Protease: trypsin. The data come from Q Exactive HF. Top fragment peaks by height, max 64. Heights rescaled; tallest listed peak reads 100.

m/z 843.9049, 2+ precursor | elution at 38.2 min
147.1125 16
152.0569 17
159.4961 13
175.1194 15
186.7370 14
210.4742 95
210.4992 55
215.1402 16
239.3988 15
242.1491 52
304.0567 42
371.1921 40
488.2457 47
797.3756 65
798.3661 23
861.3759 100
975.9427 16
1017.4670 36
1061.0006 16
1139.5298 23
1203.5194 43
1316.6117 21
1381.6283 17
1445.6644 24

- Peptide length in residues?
  Length: 15 residues.

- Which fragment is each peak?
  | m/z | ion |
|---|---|
| 175.1194 | y1 |
| 488.2457 | y4 |
| 861.3759 | y7 |
| 1017.4670 | y9 |
| 1203.5194 | y11 |
| 1316.6117 | y12 |
| 1445.6644 | y13 |
| 242.1491 | b2 |
| 371.1921 | b3 |
| 797.3756 | y7-CH4SO |
| 1139.5298 | y11-CH4SO |

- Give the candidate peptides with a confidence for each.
  LQELGEGVPM(+15.99)EPSER
How sure: 0.99

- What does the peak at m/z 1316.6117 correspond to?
  m/z 1316.6117 represents y12, namely the last 12 residues (LGEGVPMEPSER), charge 1+.